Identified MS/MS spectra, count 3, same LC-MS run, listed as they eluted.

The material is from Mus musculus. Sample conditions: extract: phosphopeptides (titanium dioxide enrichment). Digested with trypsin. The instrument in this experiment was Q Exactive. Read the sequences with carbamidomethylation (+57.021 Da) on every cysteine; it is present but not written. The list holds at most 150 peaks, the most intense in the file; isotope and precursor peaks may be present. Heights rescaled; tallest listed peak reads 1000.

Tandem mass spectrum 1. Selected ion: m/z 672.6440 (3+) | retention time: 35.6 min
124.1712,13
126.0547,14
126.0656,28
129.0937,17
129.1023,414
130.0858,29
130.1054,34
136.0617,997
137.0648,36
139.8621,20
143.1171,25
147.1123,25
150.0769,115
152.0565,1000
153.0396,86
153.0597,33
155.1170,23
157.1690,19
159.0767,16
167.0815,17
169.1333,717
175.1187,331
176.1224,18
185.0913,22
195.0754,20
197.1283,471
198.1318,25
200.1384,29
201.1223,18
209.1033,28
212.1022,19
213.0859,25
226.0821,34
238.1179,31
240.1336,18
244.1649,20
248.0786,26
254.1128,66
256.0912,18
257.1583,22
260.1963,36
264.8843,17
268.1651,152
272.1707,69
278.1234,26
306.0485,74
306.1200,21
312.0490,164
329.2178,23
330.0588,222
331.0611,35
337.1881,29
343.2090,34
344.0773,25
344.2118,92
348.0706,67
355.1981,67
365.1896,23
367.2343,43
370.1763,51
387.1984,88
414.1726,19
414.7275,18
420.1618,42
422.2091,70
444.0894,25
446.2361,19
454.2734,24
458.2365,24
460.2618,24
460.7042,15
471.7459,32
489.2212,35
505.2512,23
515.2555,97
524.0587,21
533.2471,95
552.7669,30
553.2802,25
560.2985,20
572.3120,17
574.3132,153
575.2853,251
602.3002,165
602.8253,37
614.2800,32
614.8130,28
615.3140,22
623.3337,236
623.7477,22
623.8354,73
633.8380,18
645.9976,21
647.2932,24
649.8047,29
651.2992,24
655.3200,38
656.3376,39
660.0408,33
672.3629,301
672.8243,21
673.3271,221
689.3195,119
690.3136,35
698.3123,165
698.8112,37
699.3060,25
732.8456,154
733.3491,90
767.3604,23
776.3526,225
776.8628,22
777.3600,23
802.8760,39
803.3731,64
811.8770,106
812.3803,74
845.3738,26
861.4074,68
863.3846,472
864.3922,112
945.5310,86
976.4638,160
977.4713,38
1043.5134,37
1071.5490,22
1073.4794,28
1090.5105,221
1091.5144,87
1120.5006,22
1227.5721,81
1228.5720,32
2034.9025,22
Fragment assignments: 175.1187 y1, 387.1984 y3, 458.2365 y4, 515.2555 y5, 689.3195 y7, 776.3526 y8, 863.3846 y9, 976.4638 y10, 1090.5105 y11, 1227.5721 y12, 649.8047 y13++, 197.1283 b2, 367.2343 b4, 370.1763 y3-NH3, 845.3738 y9-H2O, 1073.4794 y11-NH3, 732.8456 y15-H3PO4++, 811.8770 y17-H3PO4++, 861.4074 y18-H3PO4++, 471.7459 b10-H3PO4++, 169.1333 a2, 268.1651 int PVA, 355.1981 int PVAS, 176.1224 y1 iso1, 198.1318 b2 iso1, 733.3491 y15-H3PO4++ iso1, 777.3600 y8 iso1, 812.3803 y17-H3PO4++ iso1, 864.3922 y9 iso1, 977.4713 y10 iso1, 1091.5144 y11 iso1, 1228.5720 y12 iso1
Best match: VPVASPS[Phospho]AHNISSSSGAPDR
Conf.: fairly high
Lower-ranked matches: VPVAS[Phospho]PSAHNISSSSGAPDR [very low]
Too few site-determining ions to place the modification firmly.
Calculated monoisotopic mass: 2014.9109 Da
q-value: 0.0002

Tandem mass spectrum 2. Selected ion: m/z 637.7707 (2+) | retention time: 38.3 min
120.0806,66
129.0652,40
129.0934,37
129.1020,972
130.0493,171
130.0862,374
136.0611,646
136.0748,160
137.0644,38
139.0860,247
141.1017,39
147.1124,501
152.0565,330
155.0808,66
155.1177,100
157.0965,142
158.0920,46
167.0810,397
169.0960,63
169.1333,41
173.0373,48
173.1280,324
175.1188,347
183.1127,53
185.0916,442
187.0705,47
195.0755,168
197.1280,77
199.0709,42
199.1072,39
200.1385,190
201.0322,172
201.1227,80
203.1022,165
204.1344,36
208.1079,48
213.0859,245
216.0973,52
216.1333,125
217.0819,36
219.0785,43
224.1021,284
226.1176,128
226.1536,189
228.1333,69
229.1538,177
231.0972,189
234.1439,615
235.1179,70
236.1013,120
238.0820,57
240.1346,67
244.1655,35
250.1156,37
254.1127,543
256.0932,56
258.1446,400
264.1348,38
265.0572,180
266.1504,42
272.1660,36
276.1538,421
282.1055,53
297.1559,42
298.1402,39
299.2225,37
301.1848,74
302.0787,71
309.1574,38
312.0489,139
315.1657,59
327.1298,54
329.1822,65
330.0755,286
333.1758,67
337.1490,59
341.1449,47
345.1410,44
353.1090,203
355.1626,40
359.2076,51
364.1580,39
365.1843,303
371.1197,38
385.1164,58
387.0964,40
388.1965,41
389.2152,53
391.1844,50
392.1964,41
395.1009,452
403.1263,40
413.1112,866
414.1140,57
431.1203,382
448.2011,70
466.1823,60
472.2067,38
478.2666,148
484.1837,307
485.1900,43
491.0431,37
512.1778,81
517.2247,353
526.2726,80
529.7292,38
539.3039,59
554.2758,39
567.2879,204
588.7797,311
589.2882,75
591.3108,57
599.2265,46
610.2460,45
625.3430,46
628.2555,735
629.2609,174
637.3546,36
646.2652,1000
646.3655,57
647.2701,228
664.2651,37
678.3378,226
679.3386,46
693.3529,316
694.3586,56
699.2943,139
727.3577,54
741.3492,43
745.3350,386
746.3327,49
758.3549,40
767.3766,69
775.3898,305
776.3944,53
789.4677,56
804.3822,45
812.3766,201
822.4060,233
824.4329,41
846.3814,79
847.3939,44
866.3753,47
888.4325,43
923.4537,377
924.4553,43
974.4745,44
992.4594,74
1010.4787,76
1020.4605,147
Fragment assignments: 147.1124 y1, 234.1439 y2, 365.1843 y3, 478.2666 y4, 693.3529 y6, 822.4060 y7, 923.4537 y8, 1010.4787 y9, 265.0572 b2, 129.1020 y1-H2O, 130.0862 y1-NH3, 216.1333 y2-H2O, 804.3822 y7-H2O, 992.4594 y9-H2O, 167.0810 b2-H3PO4, 254.1127 b3-H3PO4, 355.1626 b4-H3PO4, 699.2943 b7-H3PO4, 812.3766 b8-H3PO4, 588.7797 precursor-H3PO4++, 327.1298 int ESQ-H2O, 329.1822 int SQL, 345.1410 int ESQ, 694.3586 y6 iso1, 924.4553 y8 iso1
Best match: S[Phospho]PSTESQLMSK
Conf.: high
Calculated monoisotopic mass: 1273.5261 Da
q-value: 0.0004

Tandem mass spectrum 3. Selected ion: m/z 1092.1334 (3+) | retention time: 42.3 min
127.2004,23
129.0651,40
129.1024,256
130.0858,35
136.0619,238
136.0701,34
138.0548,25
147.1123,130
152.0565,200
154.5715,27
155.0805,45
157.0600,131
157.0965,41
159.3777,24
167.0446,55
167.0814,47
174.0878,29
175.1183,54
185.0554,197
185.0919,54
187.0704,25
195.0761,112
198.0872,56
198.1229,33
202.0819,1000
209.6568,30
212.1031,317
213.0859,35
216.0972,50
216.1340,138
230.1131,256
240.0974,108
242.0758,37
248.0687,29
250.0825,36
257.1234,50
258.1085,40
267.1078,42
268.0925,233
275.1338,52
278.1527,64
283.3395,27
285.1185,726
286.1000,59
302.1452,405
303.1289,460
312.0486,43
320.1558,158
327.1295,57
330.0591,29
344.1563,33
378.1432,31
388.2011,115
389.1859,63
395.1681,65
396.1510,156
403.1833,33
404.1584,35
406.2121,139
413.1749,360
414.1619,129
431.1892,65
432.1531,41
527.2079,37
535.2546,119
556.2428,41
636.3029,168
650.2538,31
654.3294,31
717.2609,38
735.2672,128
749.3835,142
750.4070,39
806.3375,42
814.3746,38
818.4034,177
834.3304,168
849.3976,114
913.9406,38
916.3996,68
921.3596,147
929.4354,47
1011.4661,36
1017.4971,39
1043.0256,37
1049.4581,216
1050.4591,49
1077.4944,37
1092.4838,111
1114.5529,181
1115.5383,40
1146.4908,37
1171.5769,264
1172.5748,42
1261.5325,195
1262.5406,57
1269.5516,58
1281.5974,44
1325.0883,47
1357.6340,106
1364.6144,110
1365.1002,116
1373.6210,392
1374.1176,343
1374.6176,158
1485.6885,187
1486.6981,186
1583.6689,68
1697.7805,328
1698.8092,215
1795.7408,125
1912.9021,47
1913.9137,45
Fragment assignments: 147.1123 y1, 278.1527 y2, 406.2121 y3, 535.2546 y4, 636.3029 y5, 749.3835 y6, 1269.5516 y11, 1583.6689 y15, 1795.7408 y17, 202.0819 b2, 303.1289 b3, 431.1892 b4, 129.1024 y1-H2O, 130.0858 y1-NH3, 388.2011 y3-H2O, 389.1859 y3-NH3, 818.4034 y7-H3PO4, 1017.4971 y9-H3PO4, 1114.5529 y10-H3PO4, 1171.5769 y11-H3PO4, 1357.6340 y13-H3PO4, 1485.6885 y15-H3PO4, 1697.7805 y17-H3PO4, 849.3976 y17-H3PO4++, 1912.9021 y19-H3PO4, 1325.0883 y26-H3PO4++, 1373.6210 y27-H3PO4++, 185.0554 b2-NH3, 285.1185 b3-H2O, 286.1000 b3-NH3, 413.1749 b4-H2O, 414.1619 b4-NH3, 174.0878 a2, 275.1338 a3, 129.0651 int GA, 155.0805 int GP, 157.0965 int PS-CO, 167.0814 int PS-H2O, 185.0919 int PS, 187.0704 int GE, 198.0872 int NT-H2O, 198.1229 int SK-H2O, 212.1031 int TQ-H2O, 213.0859 int PD, 216.0972 int NT, 216.1340 int SK, 230.1131 int TQ, 240.0974 int EQ-H2O, 248.0687 int SC, 258.1085 int EQ, 344.1563 int NTQ, 403.1833 int SSEV, 432.1531 int PSSC, 527.2079 int PDGAGE, 1172.5748 y11-H3PO4 iso1, 1374.1176 y27-H3PO4++ iso1, 1374.6176 y27-H3PO4++ iso2, 1486.6981 y15-H3PO4 iso1, 1913.9137 y19-H3PO4 iso1
Best match: SNTQPSSCSSEVSKPDGAGEGPAQS[Phospho]LTEQMK
Conf.: high
Calculated monoisotopic mass: 3273.3803 Da
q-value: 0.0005